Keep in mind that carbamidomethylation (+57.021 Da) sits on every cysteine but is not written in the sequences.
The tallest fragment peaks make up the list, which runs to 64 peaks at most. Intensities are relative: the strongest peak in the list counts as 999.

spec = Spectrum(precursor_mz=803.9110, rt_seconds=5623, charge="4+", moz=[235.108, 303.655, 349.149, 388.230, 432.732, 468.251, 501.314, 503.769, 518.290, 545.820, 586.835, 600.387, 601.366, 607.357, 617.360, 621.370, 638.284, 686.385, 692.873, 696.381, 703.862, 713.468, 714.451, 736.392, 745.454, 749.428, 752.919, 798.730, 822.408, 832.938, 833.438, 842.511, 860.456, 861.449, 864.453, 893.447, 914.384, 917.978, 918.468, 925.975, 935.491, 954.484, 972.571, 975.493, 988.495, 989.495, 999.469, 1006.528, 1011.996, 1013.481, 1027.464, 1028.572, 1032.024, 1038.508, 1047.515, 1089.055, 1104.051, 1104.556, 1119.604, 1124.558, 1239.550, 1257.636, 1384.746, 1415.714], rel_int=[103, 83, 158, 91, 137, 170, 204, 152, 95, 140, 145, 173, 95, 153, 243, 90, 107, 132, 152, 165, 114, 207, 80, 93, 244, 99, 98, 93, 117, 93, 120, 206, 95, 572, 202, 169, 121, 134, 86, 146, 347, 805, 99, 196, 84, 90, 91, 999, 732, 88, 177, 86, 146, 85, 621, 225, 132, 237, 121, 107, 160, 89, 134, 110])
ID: IIAHSVQDAALADGEGCLSVDRVVEGYVIR
Confidence: 0.99
Modifications: only the fixed ones; Molecular formula: C138H226N40O46S; Precursor mass error: -4.6 ppm; Intensity explained: 56%; Backbone bonds with an ion: 16 of 29; Source protein: Peptide deformylase (def, Q8DWC2); Neutral mass: 3211.615 Da
Ions assigned:
ion	m/z
b8++	432.732
b9++	468.251
b10++	503.769
y9++	545.820
y5	607.357
b6	621.370
y12++	696.381
y6	736.392
b7	749.428
y13++	752.919
y14++	832.938
y14++ iso1	833.438
y15++	861.449
b8	864.453
b9-NH3	918.468
y16++	925.975
b9	935.491
y17++	954.484
b10-NH3	989.495
b10	1006.528
y18++	1011.996
y19-H2O++	1038.508
y19++	1047.515
y20++	1104.051
y20++ iso1	1104.556
b11	1119.604

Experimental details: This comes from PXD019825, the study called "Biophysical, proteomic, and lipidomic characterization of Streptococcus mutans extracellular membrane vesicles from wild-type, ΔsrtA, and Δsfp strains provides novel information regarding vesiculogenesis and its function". Sample from Streptococcus mutans serotype C. Experimental condition: material: cytoplasmic membrane; medium: Terleckyj defined medium; genotype: wild type. Protein cleavage by trypsin. The measurements were made on Q Exactive HF.